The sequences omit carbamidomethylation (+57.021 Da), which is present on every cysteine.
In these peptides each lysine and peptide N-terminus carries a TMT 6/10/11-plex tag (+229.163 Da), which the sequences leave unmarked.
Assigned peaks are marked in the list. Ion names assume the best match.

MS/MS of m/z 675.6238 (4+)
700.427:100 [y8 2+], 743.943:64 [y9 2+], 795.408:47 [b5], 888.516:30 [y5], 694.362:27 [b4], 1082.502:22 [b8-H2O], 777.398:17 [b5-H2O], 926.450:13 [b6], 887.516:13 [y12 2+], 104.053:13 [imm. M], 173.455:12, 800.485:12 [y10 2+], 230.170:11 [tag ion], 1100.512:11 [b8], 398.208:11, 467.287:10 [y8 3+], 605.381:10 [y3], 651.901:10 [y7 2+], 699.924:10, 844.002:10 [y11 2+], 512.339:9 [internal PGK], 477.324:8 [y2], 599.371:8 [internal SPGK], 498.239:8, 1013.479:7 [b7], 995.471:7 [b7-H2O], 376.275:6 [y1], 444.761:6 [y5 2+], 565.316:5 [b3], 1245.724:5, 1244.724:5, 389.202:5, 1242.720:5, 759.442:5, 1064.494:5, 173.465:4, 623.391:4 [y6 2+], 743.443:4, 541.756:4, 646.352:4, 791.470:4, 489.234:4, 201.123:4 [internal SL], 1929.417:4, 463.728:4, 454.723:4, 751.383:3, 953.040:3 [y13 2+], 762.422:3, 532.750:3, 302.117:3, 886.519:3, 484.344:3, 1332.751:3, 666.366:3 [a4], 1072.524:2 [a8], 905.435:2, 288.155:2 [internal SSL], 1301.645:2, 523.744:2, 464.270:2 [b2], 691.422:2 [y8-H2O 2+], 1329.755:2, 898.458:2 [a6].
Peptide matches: {"SFTETMSSLSPGKPWQTK": "near certain, 99%"}
Modified residues: only the fixed ones; Elemental formula: C113[13C]12H198N25[15N]3O35S; Cleavages seen: 15 of 17; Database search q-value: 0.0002; From protein: MYG1 exonuclease (MYG1, Q9HB07); Protein positions: 111-128; Protein's organism: Homo sapiens; Residues the ladder does not order: S1-F2, P14-W15

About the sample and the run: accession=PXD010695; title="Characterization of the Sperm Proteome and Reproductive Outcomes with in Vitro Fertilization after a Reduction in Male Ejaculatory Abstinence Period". This one is from Homo sapiens. The sample: material: sperm from semen; clinical group: normal. Digestion was done with trypsin. The measurements used Orbitrap Fusion as the mass spectrometer and HCD for fragmentation.